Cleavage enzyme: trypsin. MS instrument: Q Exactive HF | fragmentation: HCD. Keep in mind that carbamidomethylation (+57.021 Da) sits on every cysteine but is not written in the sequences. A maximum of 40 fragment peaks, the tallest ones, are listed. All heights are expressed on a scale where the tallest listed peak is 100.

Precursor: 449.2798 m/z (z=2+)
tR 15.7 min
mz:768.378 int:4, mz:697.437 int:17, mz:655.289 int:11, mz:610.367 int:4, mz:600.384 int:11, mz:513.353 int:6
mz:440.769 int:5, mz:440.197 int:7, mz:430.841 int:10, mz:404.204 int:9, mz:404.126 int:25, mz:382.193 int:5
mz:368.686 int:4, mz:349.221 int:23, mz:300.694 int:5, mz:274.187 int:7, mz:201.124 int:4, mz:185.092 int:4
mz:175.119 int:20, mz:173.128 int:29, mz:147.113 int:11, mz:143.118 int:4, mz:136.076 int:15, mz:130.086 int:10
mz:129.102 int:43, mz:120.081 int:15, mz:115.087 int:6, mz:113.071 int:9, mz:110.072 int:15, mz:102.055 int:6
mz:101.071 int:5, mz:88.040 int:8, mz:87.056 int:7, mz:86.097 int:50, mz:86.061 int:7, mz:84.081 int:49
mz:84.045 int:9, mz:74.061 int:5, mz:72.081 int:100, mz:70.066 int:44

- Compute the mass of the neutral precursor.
  Result 896.545 Da; calc: (m/z − 1.00728) × 2.

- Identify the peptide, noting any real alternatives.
  SIPSLKPR - fairly confident, 95%

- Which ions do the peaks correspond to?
  y1 (175.119) | y4 (513.353) | y5 (600.384) | y5++ (300.694) | y6 (697.437) | y6++ (349.221) | b2 (201.124) | a2 (173.128) | prec-NH3++ (440.769) | imm(P) (70.066) | imm(K-NH3) (84.081) | imm(L/I) (86.097)

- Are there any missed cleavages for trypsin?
  No site was missed.

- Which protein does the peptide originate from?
  Nucleolar GTP-binding protein 1 (PF3D7_0612900, C6KSX2), residues 664 to 671.

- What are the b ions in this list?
  b2.

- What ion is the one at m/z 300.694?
  m/z 300.694 is identified as y5++, representing the last 5 residues (SLKPR), charge 2+.